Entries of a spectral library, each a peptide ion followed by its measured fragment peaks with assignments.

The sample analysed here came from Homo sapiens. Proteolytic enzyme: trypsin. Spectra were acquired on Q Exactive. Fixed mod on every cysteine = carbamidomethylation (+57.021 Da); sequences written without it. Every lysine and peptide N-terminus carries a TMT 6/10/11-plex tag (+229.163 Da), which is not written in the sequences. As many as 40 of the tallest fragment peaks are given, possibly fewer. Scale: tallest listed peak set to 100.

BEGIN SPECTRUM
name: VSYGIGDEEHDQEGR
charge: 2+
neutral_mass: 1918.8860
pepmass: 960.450
peak_mz int ion
110.071 28 imm(H)
158.092 12 y1-NH3
175.119 20 y1
175.156 4
176.159 11
188.159 15
229.167 4
230.170 100 tag ion
232.140 20 y2
253.093 9 int. HD
288.204 5
301.244 36 a1
329.239 28 b1
363.141 5
388.275 5 a2
416.271 24 b2
454.205 5
471.232 7 y4-H2O
489.241 36 y4
551.340 11 a3
579.334 10 b3
604.268 8 y5
636.355 22 b4
681.293 5
683.228 6
721.445 6 a5
741.328 15 y6
749.436 9 b5
853.335 5 y7-NH3
870.370 7 y7
921.492 15 b7
981.396 5 y8-H2O
999.407 13 y8
1050.533 8 b8
1151.586 5
1161.630 6
1171.462 4 y10
1179.574 8 b9
1341.560 5 y12
1762.769 6
END SPECTRUM
Conf.: near certain, 99%

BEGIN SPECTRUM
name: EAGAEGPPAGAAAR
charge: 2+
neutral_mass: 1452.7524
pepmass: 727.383
peak_mz int ion
158.092 7 y1-NH3
175.119 27 y1
175.155 9
176.159 12
188.159 16
229.166 7
230.170 100 tag ion
266.149 6 int. PPA
287.191 7
289.207 9
317.202 24
323.170 7 int. GPPA
331.217 17 a1
359.212 20 b1
360.244 20
388.238 38
402.254 6 a2
430.250 11 b2
431.280 12
459.275 24 a3
487.270 18 b3
518.312 9
530.311 7 a4
546.307 20
558.307 17 b4
564.318 25
626.356 13
627.358 75
627.403 11
687.350 18 b5
693.365 8 y8-NH3
709.369 10
710.395 12 y8
744.370 39 b6
750.387 6 y9-NH3
767.414 28 y9
1024.511 10 y12
1095.552 16 y13
1295.629 15
1296.633 27
END SPECTRUM
Conf.: near certain, 99%